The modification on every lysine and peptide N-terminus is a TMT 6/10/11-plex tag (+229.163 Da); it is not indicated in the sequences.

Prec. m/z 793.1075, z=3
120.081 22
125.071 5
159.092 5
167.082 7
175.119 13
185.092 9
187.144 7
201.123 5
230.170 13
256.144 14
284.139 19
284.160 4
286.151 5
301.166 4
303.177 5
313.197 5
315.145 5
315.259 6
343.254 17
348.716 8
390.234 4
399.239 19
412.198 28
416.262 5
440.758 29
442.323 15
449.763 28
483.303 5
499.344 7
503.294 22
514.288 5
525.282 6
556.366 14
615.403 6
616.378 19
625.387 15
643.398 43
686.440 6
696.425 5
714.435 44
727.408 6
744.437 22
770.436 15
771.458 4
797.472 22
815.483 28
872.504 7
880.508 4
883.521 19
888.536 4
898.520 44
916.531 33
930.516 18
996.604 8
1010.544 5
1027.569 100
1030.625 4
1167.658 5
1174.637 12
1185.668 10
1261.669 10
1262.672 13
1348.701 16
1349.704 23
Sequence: IVGGSATTISSFPWQISLQR
Probability correct: 99%
Modifications: only the fixed ones
Elemental formula: C105[13C]4H174N27[15N]O31
Monoisotopic mass: 2376.3004 Da
Precursor mass error: +0.1 ppm
Share of listed intensity explained: 81%
Measured neutral mass: 2376.301 Da
Peak identities:
120.081 22 [imm. F]
125.071 5 [?]
159.092 5 [imm. W]
167.082 7 [?]
175.119 13 [y1]
185.092 9 [?]
187.144 7 [?]
201.123 5 [internal IS]
230.170 13 [intact tag]
256.144 14 [internal PW-CO]
284.139 19 [internal PW]
284.160 4 [?]
286.151 5 [y2-NH3]
301.166 4 [?]
303.177 5 [y2]
313.197 5 [?]
315.145 5 [internal WQ]
315.259 6 [a1]
343.254 17 [b1]
348.716 8 [?]
390.234 4 [?]
399.239 19 [y3-NH3]
412.198 28 [internal PWQ]
416.262 5 [y3]
440.758 29 [?]
442.323 15 [b2]
449.763 28 [?]
483.303 5 [?]
499.344 7 [b3]
503.294 22 [y4]
514.288 5 [y8^2]
525.282 6 [internal PWQI]
556.366 14 [b4]
615.403 6 [a5]
616.378 19 [y5]
625.387 15 [b5-H2O]
643.398 43 [b5]
686.440 6 [a6]
696.425 5 [b6-H2O]
714.435 44 [b6]
727.408 6 [y6-NH3]
744.437 22 [y6]
770.436 15 [?]
771.458 4 [?]
797.472 22 [b7-H2O]
815.483 28 [b7]
872.504 7 [?]
880.508 4 [?]
883.521 19 [?]
888.536 4 [a8]
898.520 44 [b8-H2O]
916.531 33 [b8]
930.516 18 [y7]
996.604 8 [?]
1010.544 5 [y8-NH3]
1027.569 100 [y8]
1030.625 4 [?]
1167.658 5 [?]
1174.637 12 [y9]
1185.668 10 [b11-H2O]
1261.669 10 [y10]
1262.672 13 [y10 isotope]
1348.701 16 [y11]
1349.704 23 [y11 isotope]

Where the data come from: Sample source (organism): Drosophila melanogaster. Sample conditions: run type: fraction series; strain: w1118; material: thorax (skeletal muscle), male; mixed conditions: age 1 week and 8 weeks; fraction: 15. Peptides were generated by digestion with trypsin. Acquired on Orbitrap Fusion with HCD.